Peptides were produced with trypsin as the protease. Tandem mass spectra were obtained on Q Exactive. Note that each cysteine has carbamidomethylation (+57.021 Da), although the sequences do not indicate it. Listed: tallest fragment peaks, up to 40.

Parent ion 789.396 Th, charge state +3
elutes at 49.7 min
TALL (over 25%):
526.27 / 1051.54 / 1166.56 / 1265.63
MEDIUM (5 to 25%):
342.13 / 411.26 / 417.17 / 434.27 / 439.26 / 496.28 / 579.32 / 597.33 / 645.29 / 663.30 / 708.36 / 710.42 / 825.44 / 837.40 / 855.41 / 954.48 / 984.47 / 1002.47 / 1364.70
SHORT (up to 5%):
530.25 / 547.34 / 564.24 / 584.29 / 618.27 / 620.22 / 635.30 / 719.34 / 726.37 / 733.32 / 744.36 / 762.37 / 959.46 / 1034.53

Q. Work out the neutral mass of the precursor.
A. Using (m/z − 1.00728) × 3, the mass is 2365.166 Da.

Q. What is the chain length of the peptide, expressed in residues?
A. Length: 21 residues.

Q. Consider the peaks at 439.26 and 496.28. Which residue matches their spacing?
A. The residue matching the gap of 57.02 is glycine (G), residue mass 57.02.

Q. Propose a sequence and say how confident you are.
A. (pyro)-QTLLGTEEFVVDPEDYITSVK
Match confidence: 0.99

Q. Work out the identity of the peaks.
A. 342.13 -> internal DPE, 411.26 -> a4, 439.26 -> b4, 496.28 -> b5, 526.27 -> y9++, 547.34 -> y5, 579.32 -> b6-H2O, 597.33 -> b6, 618.27 -> internal PEDYI, 708.36 -> b7-H2O, 710.42 -> y6, 726.37 -> b7, 825.44 -> y7, 837.40 -> b8-H2O, 855.41 -> b8, 954.48 -> y8, 984.47 -> b9-H2O, 1002.47 -> b9, 1051.54 -> y9, 1166.56 -> y10, 1265.63 -> y11, 1364.70 -> y12

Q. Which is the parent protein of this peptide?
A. Jacalin-related lectin 35 (JAL35, O04309), residues 58 to 78; number of other genes with the same peptide: 3.

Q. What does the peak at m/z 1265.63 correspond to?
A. You are looking at y11 at m/z 1265.63, which corresponds to the last 11 residues (VDPEDYITSVK), charge 1+.